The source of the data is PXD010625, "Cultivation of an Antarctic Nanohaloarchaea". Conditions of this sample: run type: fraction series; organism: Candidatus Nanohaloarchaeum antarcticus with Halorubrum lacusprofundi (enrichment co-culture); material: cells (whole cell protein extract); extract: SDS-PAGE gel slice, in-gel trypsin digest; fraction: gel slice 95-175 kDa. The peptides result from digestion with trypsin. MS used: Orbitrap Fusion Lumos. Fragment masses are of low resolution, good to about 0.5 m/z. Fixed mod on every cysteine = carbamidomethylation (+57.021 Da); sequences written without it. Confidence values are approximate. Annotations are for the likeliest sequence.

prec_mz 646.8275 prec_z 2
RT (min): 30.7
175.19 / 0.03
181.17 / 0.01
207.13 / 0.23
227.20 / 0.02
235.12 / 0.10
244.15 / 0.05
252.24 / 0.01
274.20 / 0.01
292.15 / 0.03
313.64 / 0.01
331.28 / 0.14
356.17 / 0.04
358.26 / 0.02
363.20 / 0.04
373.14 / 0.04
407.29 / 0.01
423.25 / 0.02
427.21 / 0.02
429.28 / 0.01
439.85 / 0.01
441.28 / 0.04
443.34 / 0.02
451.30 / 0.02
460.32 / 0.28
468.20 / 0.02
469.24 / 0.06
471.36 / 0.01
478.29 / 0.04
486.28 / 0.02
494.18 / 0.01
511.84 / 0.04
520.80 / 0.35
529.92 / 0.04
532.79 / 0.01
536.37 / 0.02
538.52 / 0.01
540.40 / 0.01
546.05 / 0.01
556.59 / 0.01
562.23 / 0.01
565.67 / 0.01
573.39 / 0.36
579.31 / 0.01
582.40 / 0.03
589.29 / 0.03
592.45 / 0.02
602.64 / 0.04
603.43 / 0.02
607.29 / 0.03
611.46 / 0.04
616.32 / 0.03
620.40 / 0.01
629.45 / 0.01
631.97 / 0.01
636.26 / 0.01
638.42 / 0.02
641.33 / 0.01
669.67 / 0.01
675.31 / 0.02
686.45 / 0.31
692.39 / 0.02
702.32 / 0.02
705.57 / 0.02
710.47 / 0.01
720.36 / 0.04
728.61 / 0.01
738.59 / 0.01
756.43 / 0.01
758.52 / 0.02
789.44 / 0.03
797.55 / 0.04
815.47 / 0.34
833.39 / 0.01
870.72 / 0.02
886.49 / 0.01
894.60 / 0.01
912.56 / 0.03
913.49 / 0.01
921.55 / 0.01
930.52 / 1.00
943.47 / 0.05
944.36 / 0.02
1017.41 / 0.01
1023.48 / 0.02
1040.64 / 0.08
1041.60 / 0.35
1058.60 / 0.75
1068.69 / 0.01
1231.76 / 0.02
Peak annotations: 930.52 y8 | 1058.60 y9 | 573.39 y5 | 520.80 y9-H2O++ | 1041.60 y9-NH3 | 815.47 y7 | 686.45 y6 | 460.32 y4 | 207.13 a2 | 331.28 y3 | 235.12 b2 | 1040.64 y9-H2O | 529.92 y9++ | 720.36 b6 | 797.55 y7-H2O | 478.29 b4 | 363.20 b3 | 611.46 y10++ | 912.56 y8-H2O | 607.29 b5 | 175.19 y1 | 589.29 b5-H2O | 702.32 b6-H2O
Leading candidate: AYQDELIEGVR
Probability correct: 0.99
Elemental formula: C56H89N15O20
Precursor mass error: -0.3 ppm
Intensity explained: 79%
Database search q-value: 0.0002
Observed mass: 1291.640 Da
Order not fixed by the main ion series: G9-V10